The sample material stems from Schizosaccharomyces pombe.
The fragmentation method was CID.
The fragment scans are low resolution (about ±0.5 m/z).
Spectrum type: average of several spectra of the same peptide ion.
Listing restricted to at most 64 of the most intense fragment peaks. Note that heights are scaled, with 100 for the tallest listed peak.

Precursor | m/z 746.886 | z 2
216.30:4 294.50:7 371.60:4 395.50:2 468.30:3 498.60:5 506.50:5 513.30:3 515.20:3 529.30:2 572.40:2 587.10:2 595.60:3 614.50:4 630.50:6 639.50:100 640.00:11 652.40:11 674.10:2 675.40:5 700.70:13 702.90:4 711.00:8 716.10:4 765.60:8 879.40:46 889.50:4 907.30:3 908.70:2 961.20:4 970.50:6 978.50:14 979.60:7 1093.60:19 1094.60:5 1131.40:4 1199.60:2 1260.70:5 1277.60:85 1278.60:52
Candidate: SKPSDVNLEQTFK - firm
Theoretical neutral mass: 1491.7569 Da
Bond coverage: 9 of 12
Source protein: Probable sterol O-acyltransferase 2 (are2, Q9UU82)
Assignments: 639.50 = y11++, 1277.60 = y11, 1278.60 = y11 M+1, 879.40 = y7, 1093.60 = y9, 978.50 = y8, 652.40 = y5, 765.60 = y6, 979.60 = y8 M+1, 970.50 = b9, 630.50 = y11-H2O++, 1094.60 = y9 M+1, 1260.70 = y11-NH3, 614.50 = b6, 216.30 = b2, 515.20 = b5, 395.50 = y3, 1199.60 = b11